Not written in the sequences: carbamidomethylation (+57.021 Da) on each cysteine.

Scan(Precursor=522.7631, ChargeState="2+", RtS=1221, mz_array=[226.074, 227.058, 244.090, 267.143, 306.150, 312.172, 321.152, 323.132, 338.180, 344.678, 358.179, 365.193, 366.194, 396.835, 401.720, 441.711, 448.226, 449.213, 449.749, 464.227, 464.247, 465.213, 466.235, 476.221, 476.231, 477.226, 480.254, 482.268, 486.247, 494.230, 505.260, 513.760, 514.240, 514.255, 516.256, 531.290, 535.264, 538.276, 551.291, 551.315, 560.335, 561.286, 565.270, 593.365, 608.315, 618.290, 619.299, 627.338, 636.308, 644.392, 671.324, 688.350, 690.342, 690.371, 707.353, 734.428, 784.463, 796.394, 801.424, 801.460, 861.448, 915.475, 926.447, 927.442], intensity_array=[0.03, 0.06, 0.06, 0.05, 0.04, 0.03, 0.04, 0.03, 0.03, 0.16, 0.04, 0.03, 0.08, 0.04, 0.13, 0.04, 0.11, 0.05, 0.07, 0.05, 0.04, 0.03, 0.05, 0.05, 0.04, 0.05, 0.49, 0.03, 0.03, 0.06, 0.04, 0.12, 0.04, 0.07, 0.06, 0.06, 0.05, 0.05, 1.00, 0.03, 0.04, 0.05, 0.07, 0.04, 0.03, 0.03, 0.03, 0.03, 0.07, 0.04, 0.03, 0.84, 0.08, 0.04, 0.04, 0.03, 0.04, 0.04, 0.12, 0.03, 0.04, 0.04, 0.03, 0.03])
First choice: ENLHAAAYR [0.99]
Calculated mass: 1043.5148 Da | Matched intensity: 59% | Backbone bonds with an ion: 7 of 8 | Cleavage: one end was not made by the enzyme | Order taken from the database: Y8-R9
Ions assigned: 551.291: y5, 688.350: y6, 480.254: y4, 344.678: y6++, 513.760: parent-H2O++, 565.270: b5, 636.308: b6, 494.230: b4, 244.090: b2, 466.235: a4, 476.221: b4-H2O, 915.475: y8, 321.152: y2-NH3, 338.180: y2, 608.315: a6, 618.290: b6-H2O, 365.193: internal NLH, 671.324: y6-NH3

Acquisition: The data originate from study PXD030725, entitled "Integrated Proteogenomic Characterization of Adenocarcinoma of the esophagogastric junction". This one is from Homo sapiens. The sample: material: esophagogastric junction tissue. Digestion protease: trypsin. Tandem mass spectra were obtained on autoflex.